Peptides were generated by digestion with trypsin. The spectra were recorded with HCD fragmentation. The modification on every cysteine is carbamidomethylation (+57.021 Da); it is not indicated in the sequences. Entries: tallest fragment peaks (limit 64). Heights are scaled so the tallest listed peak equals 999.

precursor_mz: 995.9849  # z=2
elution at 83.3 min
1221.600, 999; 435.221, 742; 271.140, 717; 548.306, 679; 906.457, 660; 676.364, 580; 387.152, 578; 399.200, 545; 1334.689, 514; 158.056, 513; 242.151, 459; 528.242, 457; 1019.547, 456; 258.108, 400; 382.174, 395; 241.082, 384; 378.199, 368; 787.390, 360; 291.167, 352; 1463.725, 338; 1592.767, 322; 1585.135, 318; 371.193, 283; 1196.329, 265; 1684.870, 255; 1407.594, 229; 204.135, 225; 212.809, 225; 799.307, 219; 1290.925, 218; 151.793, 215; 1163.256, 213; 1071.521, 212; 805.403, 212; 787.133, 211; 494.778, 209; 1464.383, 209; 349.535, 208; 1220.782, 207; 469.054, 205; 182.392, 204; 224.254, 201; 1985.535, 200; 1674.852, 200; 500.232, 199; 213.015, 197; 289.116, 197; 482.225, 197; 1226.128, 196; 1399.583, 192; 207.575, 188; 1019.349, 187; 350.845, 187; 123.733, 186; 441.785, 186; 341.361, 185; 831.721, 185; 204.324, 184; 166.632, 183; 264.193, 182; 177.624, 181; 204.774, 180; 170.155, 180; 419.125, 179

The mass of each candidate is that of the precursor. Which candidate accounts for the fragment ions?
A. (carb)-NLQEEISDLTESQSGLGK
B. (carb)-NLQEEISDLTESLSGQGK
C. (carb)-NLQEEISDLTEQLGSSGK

Which one? C, (carb)-NLQEEISDLTEQLGSSGK.

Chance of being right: 0.99
Matched peaks: 158.056 (b1), 204.135 (y2), 242.151 (int LQ), 258.108 (int QE), 271.140 (b2), 289.116 (int GSSG), 291.167 (y3), 371.193 (int LQE), 378.199 (y4), 382.174 (b3-NH3), 387.152 (int QEE), 399.200 (b3), 435.221 (y5), 500.232 (int LQEE), 528.242 (b4), 548.306 (y6), 676.364 (y7), 787.390 (y8-H2O), 805.403 (y8), 906.457 (y9), 1019.547 (y10), 1221.600 (y12), 1334.689 (y13), 1463.725 (y14), 1592.767 (y15)